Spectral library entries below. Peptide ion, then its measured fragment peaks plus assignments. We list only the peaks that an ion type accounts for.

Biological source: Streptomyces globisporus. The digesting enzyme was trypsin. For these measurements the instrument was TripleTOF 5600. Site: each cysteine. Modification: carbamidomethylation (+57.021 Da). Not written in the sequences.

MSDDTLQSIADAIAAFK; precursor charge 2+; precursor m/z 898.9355
84.082 -> 18 imm K-NH3
86.098 -> 100 imm L/I
130.088 -> 16 y1-NH3
191.082 -> 26 a2
219.081 -> 23 b2
294.182 -> 25 y2
318.093 -> 16 SDD internal
332.112 -> 22 DDT internal
365.212 -> 18 y3
419.145 -> 18 SDDT internal
436.261 -> 56 y4
550.187 -> 23 b5
620.376 -> 17 y6
735.410 -> 19 y7
791.336 -> 17 b7
806.436 -> 21 y8
919.528 -> 21 y9
1006.552 -> 64 y10
1117.588 -> 19 y11-NH3
1134.606 -> 75 y11
1247.687 -> 20 y12
Match probability: 99%